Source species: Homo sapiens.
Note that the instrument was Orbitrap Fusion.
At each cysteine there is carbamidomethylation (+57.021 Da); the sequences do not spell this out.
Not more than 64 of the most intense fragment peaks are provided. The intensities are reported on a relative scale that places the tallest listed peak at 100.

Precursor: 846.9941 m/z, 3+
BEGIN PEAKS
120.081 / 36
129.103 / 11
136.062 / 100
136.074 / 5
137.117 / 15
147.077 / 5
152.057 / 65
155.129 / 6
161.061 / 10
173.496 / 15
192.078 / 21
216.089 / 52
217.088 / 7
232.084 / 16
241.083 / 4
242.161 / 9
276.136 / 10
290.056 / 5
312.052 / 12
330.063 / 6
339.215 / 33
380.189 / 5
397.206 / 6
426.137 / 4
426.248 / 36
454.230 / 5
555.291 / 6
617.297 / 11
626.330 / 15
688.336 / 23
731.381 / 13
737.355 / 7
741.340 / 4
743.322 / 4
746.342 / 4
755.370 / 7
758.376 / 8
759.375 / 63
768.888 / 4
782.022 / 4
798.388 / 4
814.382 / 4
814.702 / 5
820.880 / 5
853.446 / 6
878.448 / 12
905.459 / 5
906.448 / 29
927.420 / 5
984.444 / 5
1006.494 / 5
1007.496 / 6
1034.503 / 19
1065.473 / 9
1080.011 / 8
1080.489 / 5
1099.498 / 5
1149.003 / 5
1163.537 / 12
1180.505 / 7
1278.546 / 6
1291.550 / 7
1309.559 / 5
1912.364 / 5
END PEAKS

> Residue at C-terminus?
Lysine, i.e. K.

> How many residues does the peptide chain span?
The peptide is 22 residues long.

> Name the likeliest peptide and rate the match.
R[Label:13C(6)15N(4)]TEGYAAFQEDS[Phospho]S[Phospho]GDEAESPSK[Label:13C(6)15N(2)]
Confidence: 0.99

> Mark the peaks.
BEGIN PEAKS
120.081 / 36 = imm(F)
129.103 / 11 = unknown
136.062 / 100 = unknown
136.074 / 5 = imm(Y)
137.117 / 15 = y1-H2O
147.077 / 5 = unknown
152.057 / 65 = unknown
155.129 / 6 = y1
161.061 / 10 = unknown
173.496 / 15 = unknown
192.078 / 21 = unknown
216.089 / 52 = unknown
217.088 / 7 = int. ES
232.084 / 16 = unknown
241.083 / 4 = unknown
242.161 / 9 = y2
276.136 / 10 = int. FQ
290.056 / 5 = unknown
312.052 / 12 = unknown
330.063 / 6 = unknown
339.215 / 33 = y3
380.189 / 5 = b7(2+)
397.206 / 6 = b3
426.137 / 4 = unknown
426.248 / 36 = y4
454.230 / 5 = b4
555.291 / 6 = y5
617.297 / 11 = b5
626.330 / 15 = y6
688.336 / 23 = b6
731.381 / 13 = a7
737.355 / 7 = y7-H2O
741.340 / 4 = unknown
743.322 / 4 = unknown
746.342 / 4 = unknown
755.370 / 7 = y7
758.376 / 8 = unknown
759.375 / 63 = b7
768.888 / 4 = unknown
782.022 / 4 = unknown
798.388 / 4 = unknown
814.382 / 4 = unknown
814.702 / 5 = unknown
820.880 / 5 = unknown
853.446 / 6 = unknown
878.448 / 12 = a8
905.459 / 5 = unknown
906.448 / 29 = b8
927.420 / 5 = y9
984.444 / 5 = unknown
1006.494 / 5 = a9
1007.496 / 6 = a9 iso1
1034.503 / 19 = b9
1065.473 / 9 = unknown
1080.011 / 8 = unknown
1080.489 / 5 = unknown
1099.498 / 5 = unknown
1149.003 / 5 = unknown
1163.537 / 12 = b10
1180.505 / 7 = unknown
1278.546 / 6 = unknown
1291.550 / 7 = unknown
1309.559 / 5 = unknown
1912.364 / 5 = unknown
END PEAKS

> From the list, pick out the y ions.
y1, y2, y3, y4, y5, y6, y7 and y9.